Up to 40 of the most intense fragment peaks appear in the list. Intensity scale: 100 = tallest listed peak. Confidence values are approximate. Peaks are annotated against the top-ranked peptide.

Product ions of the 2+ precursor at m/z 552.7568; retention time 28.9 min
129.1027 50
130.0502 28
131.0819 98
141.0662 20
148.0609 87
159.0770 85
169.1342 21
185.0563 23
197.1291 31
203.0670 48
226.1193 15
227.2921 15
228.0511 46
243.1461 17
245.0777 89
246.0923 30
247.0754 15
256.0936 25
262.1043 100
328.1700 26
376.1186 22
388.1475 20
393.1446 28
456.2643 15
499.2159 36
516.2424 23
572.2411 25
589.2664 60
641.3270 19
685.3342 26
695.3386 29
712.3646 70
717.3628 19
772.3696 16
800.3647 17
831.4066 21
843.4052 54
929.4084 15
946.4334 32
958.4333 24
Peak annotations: 148.0609 [y(1)], 262.1043 [y(2)], 393.1446 [y(3)], 589.2664 [y(5)], 717.3628 [y(6)], 831.4066 [y(7)], 946.4334 [y(8)], 159.0770 [b(2)], 388.1475 [b(4)], 516.2424 [b(5)], 712.3646 [b(7)], 843.4052 [b(8)], 130.0502 [y(1)-H2O], 245.0777 [y(2)-NH3], 376.1186 [y(3)-NH3], 572.2411 [y(5)-NH3], 929.4084 [y(8)-NH3], 141.0662 [b(2)-H2O], 256.0936 [b(3)-H2O], 499.2159 [b(5)-NH3], 695.3386 [b(7)-NH3], 131.0819 [a(2)], 169.1342 [int(PV-CO)], 185.0563 [int(SD-H2O)], 197.1291 [int(PV)], 203.0670 [int(SD)], 243.1461 [int(NK)], 246.0923 [int(MN)], 328.1700 [int(PVM)], 456.2643 [int(KPVM)]
Possible peptides:
* ASDNKPVMNE | 90%
Formula: C44H73N13O18S | Bonds covered: 7 of 9 | Source protein: Wound-induced basic protein (At3g07230, A0A654F4Y0) | Order not fixed by the main ion series: A1-S2, P6-V7

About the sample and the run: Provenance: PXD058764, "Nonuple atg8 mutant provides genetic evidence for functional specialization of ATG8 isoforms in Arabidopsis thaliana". Source organism: Arabidopsis thaliana. Sample details: strain: Col-0; material: seedlings, 7-day-old; extract: streptavidin pull-down of biotinylated proteins, on-bead trypsin digest. Protease used: trypsin. Instrument: Orbitrap Exploris 480, HCD.